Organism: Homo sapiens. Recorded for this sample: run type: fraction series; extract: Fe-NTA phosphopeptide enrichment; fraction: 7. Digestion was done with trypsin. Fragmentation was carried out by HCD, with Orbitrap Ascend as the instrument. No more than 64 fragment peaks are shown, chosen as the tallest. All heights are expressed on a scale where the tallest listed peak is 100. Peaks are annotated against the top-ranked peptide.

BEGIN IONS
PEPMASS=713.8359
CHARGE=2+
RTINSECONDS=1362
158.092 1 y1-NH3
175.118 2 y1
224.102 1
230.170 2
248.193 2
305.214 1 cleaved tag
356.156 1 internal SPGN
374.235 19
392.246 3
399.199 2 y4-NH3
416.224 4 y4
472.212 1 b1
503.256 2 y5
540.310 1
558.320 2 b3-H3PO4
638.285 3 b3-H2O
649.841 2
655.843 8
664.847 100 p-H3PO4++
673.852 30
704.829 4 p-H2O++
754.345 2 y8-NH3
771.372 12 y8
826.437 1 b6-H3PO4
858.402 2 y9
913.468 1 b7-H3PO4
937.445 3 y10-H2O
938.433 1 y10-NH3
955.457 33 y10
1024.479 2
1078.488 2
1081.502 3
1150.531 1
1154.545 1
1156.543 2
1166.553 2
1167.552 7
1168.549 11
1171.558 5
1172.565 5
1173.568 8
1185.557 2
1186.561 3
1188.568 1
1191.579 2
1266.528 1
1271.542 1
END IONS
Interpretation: [TMTpro]-S[Phospho]PSPGNSPSGR, confident, 99%
Monoisotopic mass: 1425.6574 Da
Mass error: -0.1 ppm
Intensity explained: 59%
Neutral mass: 1425.657 Da
Residues the ladder does not order: P4-N6, P8-G10